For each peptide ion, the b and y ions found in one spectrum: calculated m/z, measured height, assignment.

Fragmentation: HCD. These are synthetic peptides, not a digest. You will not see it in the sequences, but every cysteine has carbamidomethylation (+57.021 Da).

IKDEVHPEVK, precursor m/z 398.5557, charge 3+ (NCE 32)
147.113	40	y1
236.642	14	y4++
242.186	5	b2
246.181	64	y2
305.171	6	y5++
354.706	7	y6++
357.213	13	b3
361.695	2	b6++
375.224	8	y3
410.222	3	b7++
419.227	1	y7++
472.277	100	y4
474.743	4	b8++
476.740	17	y8++
486.256	2	b4
540.788	22	y9++
585.324	2	b5
708.404	9	y6
722.383	5	b6
819.436	2	b7
837.446	9	y7
952.473	21	y8

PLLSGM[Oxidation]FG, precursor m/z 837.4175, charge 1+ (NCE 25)
211.144	22	b2
324.228	32	b3
370.143	9	y3
411.260	42	b4
427.165	9	y4
468.282	29	b5
514.197	78	y5
615.317	100	b6
627.281	84	y6
740.365	12	y7
762.385	91	b7

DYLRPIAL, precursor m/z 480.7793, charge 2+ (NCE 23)
132.102	54	y1
203.139	39	y2
279.098	30	b2
323.171	5	b5++
379.713	4	b6++
392.182	2	b3
413.276	12	y4
415.232	23	b7++
423.266	1	y7++
548.283	22	b4
569.377	32	y5
682.461	100	y6
758.420	63	b6
829.457	92	b7

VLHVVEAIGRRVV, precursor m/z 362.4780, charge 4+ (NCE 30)
293.693	2	y5++
350.219	24	b3
385.753	23	y7++
412.251	64	y11+++
443.942	2	b12+++
449.287	5	b4
449.945	13	y12+++
450.275	49	y8++
499.809	68	y9++
549.343	100	y10++
617.873	12	y11++

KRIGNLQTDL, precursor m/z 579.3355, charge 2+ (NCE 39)
132.102	47	y1
247.129	60	y2
285.203	19	b2
341.722	30	b6++
348.177	8	y3
398.287	4	b3
405.751	22	b7++
455.309	9	b4
456.275	8	b8++
476.235	4	y4
513.788	21	b9++
569.352	85	b5
682.436	75	b6
810.494	100	b7
911.542	8	b8
1026.569	31	b9
1029.569	6	y9

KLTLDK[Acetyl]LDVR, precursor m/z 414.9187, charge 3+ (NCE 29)
175.119	15	y1
242.186	7	b2
251.653	2	y4++
274.187	100	y2
336.706	3	y5++
343.234	7	b3
389.214	75	y3
456.318	8	b4
502.298	34	y4
571.345	15	b5
672.404	5	y5
741.451	16	b6
787.431	4	y6

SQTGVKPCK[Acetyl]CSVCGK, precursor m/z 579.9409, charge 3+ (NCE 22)
216.098	23	b2
317.146	4	b3
569.246	2	y9++
633.294	5	y10++
682.828	3	y11++
711.339	29	y12++
761.862	100	y13++
1137.485	2	y9

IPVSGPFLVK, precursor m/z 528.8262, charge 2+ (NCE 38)
147.113	14	y1
211.144	15	b2
246.181	11	y2
310.213	1	b3
359.265	8	y3
397.245	1	b4
454.266	1	b5
472.284	18	y9++
603.386	10	y5
660.408	14	y6
698.387	12	b7
747.440	100	y7
811.471	1	b8
846.508	40	y8
943.561	14	y9

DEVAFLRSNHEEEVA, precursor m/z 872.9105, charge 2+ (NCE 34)
189.123	7	y2
245.077	100	b2
344.145	44	b3
415.182	23	b4
562.251	5	b5
585.289	29	b10++
592.289	10	y10++
649.810	52	b11++
675.335	1	b6
701.341	2	y12++
713.310	3	y6
714.331	63	b12++
750.876	2	y13++
778.852	68	b13++
815.397	3	y14++
828.387	9	b14++
831.436	7	b7
918.468	3	b8
1032.511	27	b9
1070.486	4	y9
1169.570	11	b10
1183.570	6	y10
1298.612	4	b11
1330.639	5	y11
1401.676	4	y12

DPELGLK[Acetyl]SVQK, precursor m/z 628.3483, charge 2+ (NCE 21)
147.113	9	y1
213.087	7	b2
275.171	6	y2
342.130	52	b3
374.240	3	y3
455.214	38	b4
457.787	3	y8++
461.272	22	y4
512.235	14	b5
522.308	4	y9++
570.835	12	y10++
625.319	14	b6
631.377	25	y5
744.461	16	y6
795.425	17	b7
801.483	100	y7
882.457	3	b8
914.567	27	y8
981.525	2	b9
1043.609	8	y9
1109.584	8	b10